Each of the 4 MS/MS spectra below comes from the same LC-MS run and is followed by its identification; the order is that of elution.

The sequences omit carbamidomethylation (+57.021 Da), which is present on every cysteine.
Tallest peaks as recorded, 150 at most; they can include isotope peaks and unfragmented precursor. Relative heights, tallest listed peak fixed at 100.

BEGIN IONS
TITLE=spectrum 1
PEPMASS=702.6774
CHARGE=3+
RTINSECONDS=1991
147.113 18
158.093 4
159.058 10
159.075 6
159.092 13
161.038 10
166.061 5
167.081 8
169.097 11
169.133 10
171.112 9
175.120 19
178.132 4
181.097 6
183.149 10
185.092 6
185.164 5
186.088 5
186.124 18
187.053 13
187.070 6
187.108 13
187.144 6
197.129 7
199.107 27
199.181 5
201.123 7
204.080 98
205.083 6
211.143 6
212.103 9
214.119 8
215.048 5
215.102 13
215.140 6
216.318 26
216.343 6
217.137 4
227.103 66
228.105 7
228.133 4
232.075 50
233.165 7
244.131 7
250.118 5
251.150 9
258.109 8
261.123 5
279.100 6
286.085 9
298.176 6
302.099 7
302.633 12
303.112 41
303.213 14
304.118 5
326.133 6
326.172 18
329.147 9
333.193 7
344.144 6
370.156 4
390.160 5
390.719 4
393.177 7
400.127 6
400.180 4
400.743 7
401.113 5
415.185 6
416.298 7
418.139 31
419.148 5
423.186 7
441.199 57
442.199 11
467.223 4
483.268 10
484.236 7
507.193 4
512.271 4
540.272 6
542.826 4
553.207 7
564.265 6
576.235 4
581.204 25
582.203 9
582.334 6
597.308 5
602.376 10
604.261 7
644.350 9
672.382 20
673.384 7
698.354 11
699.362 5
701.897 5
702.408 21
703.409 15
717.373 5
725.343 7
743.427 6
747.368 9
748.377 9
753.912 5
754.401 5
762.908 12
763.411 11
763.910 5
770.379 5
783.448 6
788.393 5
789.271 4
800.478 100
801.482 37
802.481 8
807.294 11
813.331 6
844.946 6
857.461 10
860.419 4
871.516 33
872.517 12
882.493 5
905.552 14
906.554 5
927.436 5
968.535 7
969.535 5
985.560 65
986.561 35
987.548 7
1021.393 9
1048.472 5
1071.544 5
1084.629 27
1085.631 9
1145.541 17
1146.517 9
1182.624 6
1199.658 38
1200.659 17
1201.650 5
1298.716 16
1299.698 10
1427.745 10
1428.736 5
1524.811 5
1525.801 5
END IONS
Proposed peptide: CAADYPEVDVNAPTWIRK selected as M+1
Estimated probability: 0.99
Theoretical neutral mass: 2104.0048 Da | Taxon: Echinococcus multilocularis
What each peak is: 147.11: y1+; 158.09: int NA-CO; 159.08: int AD-CO; 159.09: immonium W; 169.10: int AP; 171.11: int PT-CO; 181.10: int PT-H2O; 186.09: int NA; 186.12: int VN-CO; 187.07: int AD; 187.11: int VD-CO; 199.11: int PT; 204.08: a2+; 205.08: a2+ isotope; 214.12: int VN; 215.10: int VD; 227.10: int PE; 228.11: int PE isotope; 232.08: b2+; 258.11: int AAD; 261.12: int YP; 279.10: int DY; 303.11: b3+; 303.21: y2+; 304.12: b3+ isotope; 326.13: int EVD-H2O; 326.17: int PEV; 329.15: int DVN; 344.14: int EVD; 400.13: b4-H2O+; 400.18: int DVNA; 400.74: y6++; 416.30: y3+; 418.14: b4+; 441.20: int PEVD; 442.20: int PEVD isotope; 553.21: a5+; 581.20: b5+; 582.20: b5+ isotope; 602.38: y4+; 753.91: y13-H2O++; 754.40: y13-NH3++; 762.91: y13++; 763.41: y13++ isotope; 763.91: y13++ 2nd isotope; 783.45: y6-NH3+; 800.48: y6+; 801.48: y6+ isotope; 802.48: y6+ 2nd isotope; 807.29: b7+; 871.52: y7+; 872.52: y7+ isotope; 968.54: y8-NH3+; 969.54: y8-NH3+ isotope; 985.56: y8+; 986.56: y8+ isotope; 1021.39: b9+; 1084.63: y9+; 1085.63: y9+ isotope; 1182.62: y10-NH3+; 1199.66: y10+; 1200.66: y10+ isotope; 1298.72: y11+; 1524.81: y13+

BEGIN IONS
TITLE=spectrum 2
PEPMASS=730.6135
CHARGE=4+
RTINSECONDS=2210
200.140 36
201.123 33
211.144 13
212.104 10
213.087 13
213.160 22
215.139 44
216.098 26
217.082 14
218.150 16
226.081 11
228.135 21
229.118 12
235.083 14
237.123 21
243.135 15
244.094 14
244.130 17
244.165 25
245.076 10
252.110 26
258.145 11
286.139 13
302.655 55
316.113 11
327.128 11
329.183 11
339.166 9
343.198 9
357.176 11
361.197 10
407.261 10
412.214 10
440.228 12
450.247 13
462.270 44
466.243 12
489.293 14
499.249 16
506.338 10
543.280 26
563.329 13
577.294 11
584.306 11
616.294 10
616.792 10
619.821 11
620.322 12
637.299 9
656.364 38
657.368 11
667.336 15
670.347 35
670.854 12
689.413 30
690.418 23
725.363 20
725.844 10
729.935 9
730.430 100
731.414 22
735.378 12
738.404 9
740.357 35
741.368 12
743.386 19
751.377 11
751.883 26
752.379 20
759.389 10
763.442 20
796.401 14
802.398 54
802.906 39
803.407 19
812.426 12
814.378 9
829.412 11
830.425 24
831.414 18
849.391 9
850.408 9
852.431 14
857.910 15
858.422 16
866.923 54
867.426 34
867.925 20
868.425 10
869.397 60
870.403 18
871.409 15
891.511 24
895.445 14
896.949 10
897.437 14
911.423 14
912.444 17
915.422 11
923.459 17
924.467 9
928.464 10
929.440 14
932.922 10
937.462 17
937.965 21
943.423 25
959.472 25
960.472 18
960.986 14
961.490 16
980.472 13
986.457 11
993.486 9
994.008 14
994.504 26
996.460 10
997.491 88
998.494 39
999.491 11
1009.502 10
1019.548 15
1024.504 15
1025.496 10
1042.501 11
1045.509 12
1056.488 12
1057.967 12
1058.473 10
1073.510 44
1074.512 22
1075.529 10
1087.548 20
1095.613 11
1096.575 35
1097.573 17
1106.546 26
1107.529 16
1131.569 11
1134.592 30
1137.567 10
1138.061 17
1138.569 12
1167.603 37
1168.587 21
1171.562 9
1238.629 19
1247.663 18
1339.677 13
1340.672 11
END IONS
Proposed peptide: KVDEALSSENLETYTAAVKEYDSVTR selected as M+1
Estimated probability: 0.99
Theoretical neutral mass: 2917.4193 Da | Taxon: Echinococcus multilocularis
What each peak is: 200.14: int NL-CO; 201.12: int LS; 211.14: b2-NH3+; 215.14: int LE-CO; 216.10: int EN-CO; 217.08: int SE; 226.08: int EN-H2O; 228.14: int NL; 243.14: int LE; 244.09: int EN; 244.13: int TAA; 245.08: int DE; 258.15: int KE; 316.11: int DEA; 339.17: int ENL-H2O; 343.20: b3+; 357.18: int ENL; 462.27: y4+; 499.25: y8++; 543.28: b5+; 577.29: y5+; 584.31: y10++; 619.82: y11++; 620.32: y11++ isotope; 656.36: b6+; 657.37: b6+ isotope; 670.35: y12++; 670.85: y12++ isotope; 740.36: y6+; 743.39: b7+; 751.88: y13++; 752.38: y13++ isotope; 802.40: y14++; 802.91: y14++ isotope; 803.41: y14++ 2nd isotope; 812.43: b8-H2O+; 830.43: b8+; 857.91: y15-H2O++; 858.42: y15-NH3++; 866.92: y15++; 867.43: y15++ isotope; 867.93: y15++ 2nd isotope; 868.43: y15++ 3rd isotope; 869.40: y7+; 870.40: y7+ isotope; 871.41: y7+ 2nd isotope; 923.46: y16++; 959.47: b9+; 960.47: b9+ isotope; 980.47: y17++; 997.49: y8+; 998.49: y8+ isotope; 999.49: y8+ 2nd isotope; 1045.51: a10+; 1056.49: b10-NH3+; 1073.51: b10+; 1074.51: b10+ isotope; 1096.58: y9+; 1097.57: y9+ isotope; 1167.60: y10+; 1168.59: b11-H2O+; 1171.56: b21++; 1238.63: y11+; 1339.68: y12+; 1340.67: y12+ isotope

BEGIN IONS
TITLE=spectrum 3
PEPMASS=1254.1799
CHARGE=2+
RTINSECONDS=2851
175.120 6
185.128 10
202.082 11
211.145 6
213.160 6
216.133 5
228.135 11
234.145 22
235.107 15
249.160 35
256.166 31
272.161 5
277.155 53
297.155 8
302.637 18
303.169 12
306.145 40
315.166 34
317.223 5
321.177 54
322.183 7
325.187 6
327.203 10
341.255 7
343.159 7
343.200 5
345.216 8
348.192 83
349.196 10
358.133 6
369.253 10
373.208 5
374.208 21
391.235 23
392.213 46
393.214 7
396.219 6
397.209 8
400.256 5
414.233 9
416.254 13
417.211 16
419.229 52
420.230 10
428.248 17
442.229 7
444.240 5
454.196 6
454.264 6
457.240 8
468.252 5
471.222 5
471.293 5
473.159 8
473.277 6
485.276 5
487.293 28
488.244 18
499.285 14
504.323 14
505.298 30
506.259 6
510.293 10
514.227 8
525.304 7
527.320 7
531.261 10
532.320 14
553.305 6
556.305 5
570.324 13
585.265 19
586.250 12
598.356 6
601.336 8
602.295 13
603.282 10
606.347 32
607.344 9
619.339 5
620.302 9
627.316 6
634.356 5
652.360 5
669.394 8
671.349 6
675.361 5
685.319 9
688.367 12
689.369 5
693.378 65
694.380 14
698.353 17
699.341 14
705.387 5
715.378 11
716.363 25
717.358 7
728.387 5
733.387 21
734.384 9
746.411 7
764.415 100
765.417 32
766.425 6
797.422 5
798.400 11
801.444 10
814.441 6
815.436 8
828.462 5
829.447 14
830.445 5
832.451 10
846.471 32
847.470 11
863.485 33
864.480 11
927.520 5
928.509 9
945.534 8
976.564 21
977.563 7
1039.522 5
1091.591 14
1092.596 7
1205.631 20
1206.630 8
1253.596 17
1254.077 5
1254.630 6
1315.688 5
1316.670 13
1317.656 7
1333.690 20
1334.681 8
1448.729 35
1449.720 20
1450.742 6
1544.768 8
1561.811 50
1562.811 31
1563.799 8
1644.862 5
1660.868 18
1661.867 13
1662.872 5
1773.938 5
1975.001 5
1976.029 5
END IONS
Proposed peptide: LYAALSNLVLDQNDLVASTLASSK selected as M+1
Estimated probability: 0.99
Theoretical neutral mass: 2505.3326 Da | Taxon: Echinococcus multilocularis
What each peak is: 185.13: int AL; 202.08: int SN; 213.16: int LV; 216.13: y2-H2O+; 228.14: int NL; 234.15: y2+; 235.11: int YA; 249.16: a2+; 256.17: int AAL; 272.16: int ALS; 277.16: b2+; 297.16: int LSN-H2O; 303.17: y3-H2O+; 306.15: int YAA; 315.17: int LSN; 321.18: y3+; 322.18: y3+ isotope; 327.20: int NLV; 343.16: int NDL; 343.20: int AALS; 348.19: b3+; 349.20: b3+ isotope; 358.13: int DQN; 373.21: int ASTL; 374.21: y4-H2O+; 391.24: a4+; 392.21: y4+; 393.21: y4+ isotope; 414.23: int SNLV; 419.23: b4+; 420.23: b4+ isotope; 428.25: int LSNL; 442.23: int NDLV; 471.22: int LDQN; 473.16: int DQND; 487.29: y5-H2O+; 505.30: y5+; 532.32: b5+; 601.34: b6-H2O+; 606.35: y6+; 607.34: y6+ isotope; 619.34: b6+; 675.36: y7-H2O+; 693.38: y7+; 694.38: y7+ isotope; 715.38: b7-H2O+; 716.36: b7-NH3+; 733.39: b7+; 734.38: b7+ isotope; 746.41: y8-H2O+; 764.42: y8+; 765.42: y8+ isotope; 766.43: y8+ 2nd isotope; 828.46: b8-H2O+; 829.45: b8-NH3+; 830.45: b8-NH3+ isotope; 846.47: b8+; 847.47: b8+ isotope; 863.49: y9+; 927.52: b9-H2O+; 928.51: b9-NH3+; 945.53: b9+; 976.56: y10+; 977.56: y10+ isotope; 1091.59: y11+; 1092.60: y11+ isotope; 1205.63: y12+; 1206.63: y12+ isotope; 1315.69: y13-H2O+; 1316.67: y13-NH3+; 1333.69: y13+; 1448.73: y14+; 1449.72: y14+ isotope; 1544.77: y15-NH3+; 1561.81: y15+; 1562.81: y15+ isotope; 1660.87: y16+; 1661.87: y16+ isotope; 1662.87: y16+ 2nd isotope; 1773.94: y17+

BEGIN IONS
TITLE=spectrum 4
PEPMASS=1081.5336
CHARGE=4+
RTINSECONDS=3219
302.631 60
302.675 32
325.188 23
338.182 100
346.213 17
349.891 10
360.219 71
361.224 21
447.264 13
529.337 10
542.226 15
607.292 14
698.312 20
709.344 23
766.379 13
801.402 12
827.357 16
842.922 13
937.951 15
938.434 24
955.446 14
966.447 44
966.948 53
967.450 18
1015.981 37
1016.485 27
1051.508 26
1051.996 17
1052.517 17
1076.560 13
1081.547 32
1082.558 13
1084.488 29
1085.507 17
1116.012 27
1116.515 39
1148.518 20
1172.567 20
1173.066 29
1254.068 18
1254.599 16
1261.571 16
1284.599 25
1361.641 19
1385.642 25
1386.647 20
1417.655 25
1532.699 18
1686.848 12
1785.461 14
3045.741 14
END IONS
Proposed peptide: VFVTCPWEEIVGIATLYLEAVGNDLFTTVEKETSGDYR selected as M+1
Estimated probability: 0.99
Theoretical neutral mass: 4321.1141 Da | Taxon: Echinococcus multilocularis
What each peak is: 338.18: y2+; 346.21: b3+; 447.26: b4+; 542.23: int PWEE; 607.29: b5+; 698.31: y6+; 827.36: y7+; 937.95: y16++; 938.43: y8-NH3+; 955.45: y8+; 966.45: y17++; 966.95: y17++ isotope; 967.45: y17++ 2nd isotope; 1015.98: y18++; 1016.49: y18++ isotope; 1051.51: y19++; 1084.49: y9+; 1116.01: y20++; 1116.52: y20++ isotope; 1148.52: b9+; 1172.57: y21++; 1173.07: y21++ isotope; 1261.57: b10+; 1284.60: y11+; 1385.64: y12+; 1386.65: y12+ isotope; 1417.66: b12+; 1532.70: y13+

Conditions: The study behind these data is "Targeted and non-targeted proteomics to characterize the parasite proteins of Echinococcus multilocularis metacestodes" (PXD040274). Origin (species): Echinococcus multilocularis. Sample details: material: metacestode vesicle tissue; method: nanoLC C18, Q Exactive, data-dependent label-free. Digestion: trypsin. The method of fragmentation was HCD.